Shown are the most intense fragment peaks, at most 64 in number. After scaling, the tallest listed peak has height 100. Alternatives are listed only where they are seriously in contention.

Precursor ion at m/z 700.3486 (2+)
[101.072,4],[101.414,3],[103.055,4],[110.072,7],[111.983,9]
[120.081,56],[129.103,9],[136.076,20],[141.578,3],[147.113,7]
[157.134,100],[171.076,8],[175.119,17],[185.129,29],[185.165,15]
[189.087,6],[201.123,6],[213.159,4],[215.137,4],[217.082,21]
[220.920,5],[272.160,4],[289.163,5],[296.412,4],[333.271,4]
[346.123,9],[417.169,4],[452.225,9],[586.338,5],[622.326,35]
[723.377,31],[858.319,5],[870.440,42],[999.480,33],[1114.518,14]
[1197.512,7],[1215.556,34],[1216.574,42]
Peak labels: [(120.081, "immonium F"), (136.076, "immonium Y"), (157.134, "a2"), (175.119, "y1"), (185.129, "b2"), (189.087, "int TD-CO"), (215.137, "int IT"), (217.082, "int TD"), (272.160, "int TGL"), (289.163, "y2"), (346.123, "int TDE"), (452.225, "y3"), (622.326, "y5"), (723.377, "y6"), (870.440, "y7"), (999.480, "y8"), (1114.518, "y9"), (1215.556, "y10")]
Candidate peptides:
1. AITDEFTGLYNR | confident
Modifications: none
Share of listed intensity explained: 75%
Bond coverage: 9 of 11
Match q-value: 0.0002
Protein: diguanylate cyclase (TPE_0509, S5ZSE2)
Position in protein: 162-173
Neutral mass: 1398.683 Da

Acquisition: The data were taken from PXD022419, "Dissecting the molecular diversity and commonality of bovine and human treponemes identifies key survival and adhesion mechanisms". Recorded for this sample: organism: Treponema pedis; material: cell pellet. The proteins were cleaved with trypsin. The instrument was Q Exactive.